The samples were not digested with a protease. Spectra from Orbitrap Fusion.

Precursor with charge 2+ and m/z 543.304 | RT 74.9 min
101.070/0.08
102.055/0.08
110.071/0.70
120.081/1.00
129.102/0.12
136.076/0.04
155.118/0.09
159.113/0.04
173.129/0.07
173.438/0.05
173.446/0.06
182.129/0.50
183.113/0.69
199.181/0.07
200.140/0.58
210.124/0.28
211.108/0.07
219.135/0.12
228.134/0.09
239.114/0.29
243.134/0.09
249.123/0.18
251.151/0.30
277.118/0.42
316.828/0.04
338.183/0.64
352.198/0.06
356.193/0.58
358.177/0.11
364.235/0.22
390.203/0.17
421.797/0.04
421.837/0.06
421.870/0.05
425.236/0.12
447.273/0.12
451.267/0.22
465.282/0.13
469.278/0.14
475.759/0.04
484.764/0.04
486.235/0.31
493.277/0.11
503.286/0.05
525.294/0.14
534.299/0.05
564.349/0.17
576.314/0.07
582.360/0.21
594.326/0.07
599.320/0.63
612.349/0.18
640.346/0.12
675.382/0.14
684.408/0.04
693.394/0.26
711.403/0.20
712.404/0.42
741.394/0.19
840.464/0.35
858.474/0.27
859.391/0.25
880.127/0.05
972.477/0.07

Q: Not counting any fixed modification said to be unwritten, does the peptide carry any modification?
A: No, there is none to report.

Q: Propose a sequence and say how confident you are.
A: QVFELLHTV (confidence 99%)

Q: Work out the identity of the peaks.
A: a1 101.07; immonium E 102.06; immonium H 110.07; immonium F 120.08; a2 200.14; b2-H2O 210.12; b2-NH3 211.11; y2 219.14; b2 228.13; internal HT 239.11; internal EL 243.13; internal FE-CO 249.12; internal LH 251.15; internal FE 277.12; y3-H2O 338.18; internal LHT 352.20; y3 356.19; b3-NH3 358.18; internal LLH 364.24; internal FEL 390.20; b7-H2O²⁺ 425.24; y4-H2O 451.27; internal LLHT 465.28; y4 469.28; b8-H2O²⁺ 475.76; b8²⁺ 484.76; b4-H2O 486.24; internal ELLH 493.28; internal FELL 503.29; precursor-H2O²⁺ 534.30; y5-H2O 564.35; y5 582.36; b5-H2O 599.32; y6-H2O 693.39; y6 711.40; b6-H2O 712.40; y7-H2O 840.46; y7 858.47

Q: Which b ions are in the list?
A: b2 and b8.

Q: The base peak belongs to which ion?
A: The signal at m/z 120.081 corresponds to immonium F, namely the immonium ion of phenylalanine.